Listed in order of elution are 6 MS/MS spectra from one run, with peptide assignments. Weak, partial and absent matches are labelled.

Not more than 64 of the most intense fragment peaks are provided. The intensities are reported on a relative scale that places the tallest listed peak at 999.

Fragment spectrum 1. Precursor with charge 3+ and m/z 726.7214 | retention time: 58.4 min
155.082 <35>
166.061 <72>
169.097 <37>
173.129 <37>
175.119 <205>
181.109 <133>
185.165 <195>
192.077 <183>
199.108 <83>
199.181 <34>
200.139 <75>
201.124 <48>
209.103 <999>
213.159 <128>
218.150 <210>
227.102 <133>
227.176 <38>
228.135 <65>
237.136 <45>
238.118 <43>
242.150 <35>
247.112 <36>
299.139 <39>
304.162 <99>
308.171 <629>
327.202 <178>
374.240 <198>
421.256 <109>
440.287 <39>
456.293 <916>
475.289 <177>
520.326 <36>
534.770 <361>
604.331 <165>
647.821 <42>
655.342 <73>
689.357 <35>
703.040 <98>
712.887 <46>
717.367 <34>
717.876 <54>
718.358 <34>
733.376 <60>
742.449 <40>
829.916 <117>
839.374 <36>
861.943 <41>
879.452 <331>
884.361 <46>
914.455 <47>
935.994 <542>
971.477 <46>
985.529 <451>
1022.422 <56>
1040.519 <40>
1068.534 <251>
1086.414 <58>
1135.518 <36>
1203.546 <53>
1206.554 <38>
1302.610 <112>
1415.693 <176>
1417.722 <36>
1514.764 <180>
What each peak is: [(175.119, "y1 +R"), (456.293, "y4 +PAL"), (712.887, "y13²⁺"), (829.916, "y15²⁺ +M[Dioxidation]A"), (879.452, "y16²⁺ +V"), (935.994, "y17²⁺ +I"), (985.529, "y18²⁺ +V"), (703.040, "y19³⁺ +H"), (209.103, "b2 +AH"), (308.171, "b3 +V"), (421.256, "b4 +I"), (520.326, "b5 +V"), (1040.519, "b10"), (181.109, "a2"), (169.097, "internal PA"), (173.129, "internal SI-CO"), (185.165, "internal VI-CO"), (201.124, "internal SI"), (213.159, "internal VI"), (237.136, "internal HV")]
Peptide matches:
  AHVIVM[Dioxidation]AATNRPNSIDPALR, possible

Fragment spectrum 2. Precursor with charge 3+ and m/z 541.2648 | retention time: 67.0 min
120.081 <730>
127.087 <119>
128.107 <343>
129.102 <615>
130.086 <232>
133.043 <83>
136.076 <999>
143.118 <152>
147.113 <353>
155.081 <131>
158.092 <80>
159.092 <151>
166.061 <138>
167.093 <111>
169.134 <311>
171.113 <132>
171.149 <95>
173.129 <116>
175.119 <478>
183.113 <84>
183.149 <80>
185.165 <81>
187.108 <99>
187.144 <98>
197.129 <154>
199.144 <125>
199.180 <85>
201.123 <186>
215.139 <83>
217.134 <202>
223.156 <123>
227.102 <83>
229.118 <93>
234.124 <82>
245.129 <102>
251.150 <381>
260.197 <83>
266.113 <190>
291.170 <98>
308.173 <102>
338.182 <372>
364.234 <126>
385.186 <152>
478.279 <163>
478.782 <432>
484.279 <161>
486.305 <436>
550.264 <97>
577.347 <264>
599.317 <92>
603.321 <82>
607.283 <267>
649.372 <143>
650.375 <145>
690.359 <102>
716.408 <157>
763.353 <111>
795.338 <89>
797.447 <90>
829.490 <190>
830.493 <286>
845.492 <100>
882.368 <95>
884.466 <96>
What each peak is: [(175.119, "y1 +R"), (338.182, "y2 +Y"), (550.264, "y4 +PD"), (607.283, "y5 +G"), (795.338, "y7 +GM"), (308.173, "b2 +H[Carbamidomethyl]I"), (478.279, "b4 +GL"), (577.347, "b5 +V"), (884.466, "b8 +YSG"), (158.092, "y1-NH3"), (167.093, "a1"), (136.076, "Y immonium")]
Peptide matches:
  H[Carbamidomethyl]IGLVYSGMGPDYR, unlikely
  [Carbamidomethyl]-HIGLVYSGMGPDYR, unlikely

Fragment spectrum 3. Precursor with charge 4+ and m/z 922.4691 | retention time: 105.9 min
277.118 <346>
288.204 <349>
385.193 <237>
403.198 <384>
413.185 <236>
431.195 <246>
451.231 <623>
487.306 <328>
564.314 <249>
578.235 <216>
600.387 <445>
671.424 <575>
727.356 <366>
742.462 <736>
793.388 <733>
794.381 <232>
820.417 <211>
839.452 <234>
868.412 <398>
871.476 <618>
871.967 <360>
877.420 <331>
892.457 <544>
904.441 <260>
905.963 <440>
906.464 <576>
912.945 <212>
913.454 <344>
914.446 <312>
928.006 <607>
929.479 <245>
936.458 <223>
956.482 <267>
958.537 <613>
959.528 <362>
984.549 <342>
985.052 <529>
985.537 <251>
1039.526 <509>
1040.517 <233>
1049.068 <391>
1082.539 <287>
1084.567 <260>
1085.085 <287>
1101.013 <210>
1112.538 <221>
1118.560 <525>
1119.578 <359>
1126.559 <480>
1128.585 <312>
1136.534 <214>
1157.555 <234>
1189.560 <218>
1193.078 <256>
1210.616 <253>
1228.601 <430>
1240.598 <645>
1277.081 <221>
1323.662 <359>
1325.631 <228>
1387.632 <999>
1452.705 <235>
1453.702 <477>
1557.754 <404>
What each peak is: -
Peptide matches: unidentified

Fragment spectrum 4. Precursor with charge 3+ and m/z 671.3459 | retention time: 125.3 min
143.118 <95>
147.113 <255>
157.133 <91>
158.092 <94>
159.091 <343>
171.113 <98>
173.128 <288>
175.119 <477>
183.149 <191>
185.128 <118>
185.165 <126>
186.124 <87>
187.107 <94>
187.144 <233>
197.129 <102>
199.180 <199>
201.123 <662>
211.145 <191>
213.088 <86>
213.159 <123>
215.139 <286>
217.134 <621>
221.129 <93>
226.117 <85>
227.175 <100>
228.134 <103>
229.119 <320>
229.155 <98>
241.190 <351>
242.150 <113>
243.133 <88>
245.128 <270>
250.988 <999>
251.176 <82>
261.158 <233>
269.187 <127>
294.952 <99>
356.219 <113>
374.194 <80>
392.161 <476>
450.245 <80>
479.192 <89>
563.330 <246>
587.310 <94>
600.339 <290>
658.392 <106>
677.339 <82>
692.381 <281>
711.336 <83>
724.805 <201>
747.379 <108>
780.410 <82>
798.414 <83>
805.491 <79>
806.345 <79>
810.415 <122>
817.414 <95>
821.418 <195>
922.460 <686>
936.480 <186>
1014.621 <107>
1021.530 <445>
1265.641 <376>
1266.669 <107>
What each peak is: [(175.119, "y1 +R"), (450.245, "y3 +FQ"), (563.330, "y4 +L"), (692.381, "y5 +E"), (821.418, "y6 +E"), (922.460, "y7 +T"), (1021.530, "y8 +V"), (1265.641, "y10 +PF"), (269.187, "b2 +[Acetyl]-LL"), (356.219, "b3 +S"), (600.339, "b5 +PF"), (747.379, "b6 +M[Oxidation]"), (158.092, "y1-NH3"), (251.176, "b2-H2O"), (241.190, "a2"), (392.161, "internal PFM[Oxidation]")]
Peptide matches:
  [Acetyl]-LLSPFM[Oxidation]PFVTEELFQR, likely

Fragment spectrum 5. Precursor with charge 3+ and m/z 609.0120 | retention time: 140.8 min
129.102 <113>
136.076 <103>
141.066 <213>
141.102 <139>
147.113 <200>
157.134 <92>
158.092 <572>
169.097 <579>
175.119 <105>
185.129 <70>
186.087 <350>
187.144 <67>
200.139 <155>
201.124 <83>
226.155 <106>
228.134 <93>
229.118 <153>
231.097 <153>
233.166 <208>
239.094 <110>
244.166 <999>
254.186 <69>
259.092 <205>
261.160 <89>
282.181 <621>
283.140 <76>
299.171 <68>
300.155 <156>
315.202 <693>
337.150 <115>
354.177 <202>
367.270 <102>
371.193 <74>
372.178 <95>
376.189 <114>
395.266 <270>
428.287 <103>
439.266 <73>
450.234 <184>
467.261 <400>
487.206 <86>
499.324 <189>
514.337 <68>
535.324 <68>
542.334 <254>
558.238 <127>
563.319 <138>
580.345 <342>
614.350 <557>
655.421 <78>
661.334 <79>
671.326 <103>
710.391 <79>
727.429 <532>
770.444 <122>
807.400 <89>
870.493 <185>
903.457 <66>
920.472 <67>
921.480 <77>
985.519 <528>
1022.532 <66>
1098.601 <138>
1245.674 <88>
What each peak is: [(147.113, "y1 +K"), (244.166, "y2 +P"), (315.202, "y3 +A"), (428.287, "y4 +I"), (499.324, "y5 +A"), (614.350, "y6 +D"), (727.429, "y7 +L"), (870.493, "y8 +E[Methyl]"), (985.519, "y9 +D"), (1245.674, "y11 +FI"), (186.087, "b2 +NA"), (283.140, "b3 +P"), (354.177, "b4 +A"), (467.261, "b5 +I"), (580.345, "b6 +I"), (129.102, "y1-H2O"), (226.155, "y2-H2O"), (337.150, "b4-NH3"), (450.234, "b5-NH3"), (563.319, "b6-NH3"), (710.391, "b7-NH3"), (158.092, "a2"), (439.266, "a5"), (141.102, "internal AP-CO"), (157.134, "internal AI-CO"), (169.097, "internal AP"), (185.129, "internal AI"), (201.124, "internal ID-CO"), (229.118, "internal ID"), (231.097, "internal DE[Methyl]-CO"), (233.166, "internal IF-CO"), (259.092, "internal DE[Methyl]"), (261.160, "internal IF"), (282.181, "internal PAI"), (300.155, "internal LDA"), (371.193, "internal DAIA"), (372.178, "internal IDE[Methyl]"), (376.189, "internal FID"), (395.266, "internal PAII"), (487.206, "internal DE[Methyl]LD"), (542.334, "internal PAIIF"), (655.421, "internal PAIIFI")]
Peptide matches:
  NAPAIIFIDE[Methyl]LDAIAPK, probable

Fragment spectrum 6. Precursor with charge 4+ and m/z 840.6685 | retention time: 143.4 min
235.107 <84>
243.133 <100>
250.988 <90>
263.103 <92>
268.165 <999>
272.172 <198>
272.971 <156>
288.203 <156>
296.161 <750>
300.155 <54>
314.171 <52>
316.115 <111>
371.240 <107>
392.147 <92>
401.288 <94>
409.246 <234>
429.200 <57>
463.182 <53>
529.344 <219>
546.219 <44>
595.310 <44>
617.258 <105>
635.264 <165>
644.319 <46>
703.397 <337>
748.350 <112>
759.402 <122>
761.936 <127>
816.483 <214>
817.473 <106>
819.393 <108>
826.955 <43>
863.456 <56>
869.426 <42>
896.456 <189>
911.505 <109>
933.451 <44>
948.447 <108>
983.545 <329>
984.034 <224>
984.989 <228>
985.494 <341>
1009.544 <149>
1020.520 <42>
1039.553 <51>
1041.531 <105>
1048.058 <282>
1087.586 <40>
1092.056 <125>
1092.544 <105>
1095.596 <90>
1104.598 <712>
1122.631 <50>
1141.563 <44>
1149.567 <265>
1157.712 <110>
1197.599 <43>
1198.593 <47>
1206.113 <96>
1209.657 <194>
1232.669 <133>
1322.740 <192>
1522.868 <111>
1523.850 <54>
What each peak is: [(288.203, "y2 +LR"), (401.288, "y3 +L"), (529.344, "y4 +Q"), (985.494, "y16²⁺"), (1092.544, "y18²⁺ +TL"), (635.264, "b6"), (748.350, "b7 +I"), (819.393, "b8 +A"), (948.447, "b9 +E"), (1141.563, "y19-NH3²⁺"), (1197.599, "y20-H2O²⁺"), (546.219, "b5-H2O"), (617.258, "b6-H2O")]
Peptide matches:
  TAFDEAIAELDTLNEDSYKDST[Formyl]LIM[Oxidation]QLLR, unlikely
  TAFDEAIAELDTLNEDSYKDS[Formyl]TLIM[Oxidation]QLLR, unlikely
  TAFDEAIAELDTLNEDS[Formyl]YKDSTLIM[Oxidation]QLLR, unlikely

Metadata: Organism(s): Homo sapiens. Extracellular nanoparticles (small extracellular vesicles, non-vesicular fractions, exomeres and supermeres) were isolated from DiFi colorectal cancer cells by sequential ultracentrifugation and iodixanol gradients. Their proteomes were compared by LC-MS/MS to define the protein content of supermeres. Proteolysis: trypsin. Recorded with HCD fragmentation (instrument: Q Exactive Plus).